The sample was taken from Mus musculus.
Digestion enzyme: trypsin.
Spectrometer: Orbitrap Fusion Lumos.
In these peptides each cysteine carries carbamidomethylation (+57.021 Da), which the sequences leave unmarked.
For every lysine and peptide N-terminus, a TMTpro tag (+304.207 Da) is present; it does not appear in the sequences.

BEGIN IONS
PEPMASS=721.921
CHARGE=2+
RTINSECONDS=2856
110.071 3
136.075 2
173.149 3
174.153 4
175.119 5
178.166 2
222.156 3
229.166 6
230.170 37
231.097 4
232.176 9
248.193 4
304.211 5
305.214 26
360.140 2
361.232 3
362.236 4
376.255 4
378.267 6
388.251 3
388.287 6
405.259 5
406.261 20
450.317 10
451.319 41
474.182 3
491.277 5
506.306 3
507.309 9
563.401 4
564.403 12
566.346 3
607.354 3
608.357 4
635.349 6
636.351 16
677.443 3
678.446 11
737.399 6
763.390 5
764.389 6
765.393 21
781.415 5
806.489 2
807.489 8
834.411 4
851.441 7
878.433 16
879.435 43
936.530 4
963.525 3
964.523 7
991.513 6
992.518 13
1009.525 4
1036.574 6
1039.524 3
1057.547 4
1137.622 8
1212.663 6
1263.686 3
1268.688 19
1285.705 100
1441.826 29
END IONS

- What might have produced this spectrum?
  TTEENIK, 99%

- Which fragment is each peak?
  [(305.214, "cleaved tag"), (360.140, "internal-TEE"), (378.267, "a1"), (406.261, "b1"), (451.319, "y1"), (474.182, "internal-TEEN"), (507.309, "b2"), (564.403, "y2"), (608.357, "a3"), (636.351, "b3"), (678.446, "y3"), (737.399, "a4"), (765.393, "b4"), (807.489, "y4"), (851.441, "a5"), (879.435, "b5"), (936.530, "y5"), (964.523, "a6"), (992.518, "b6")]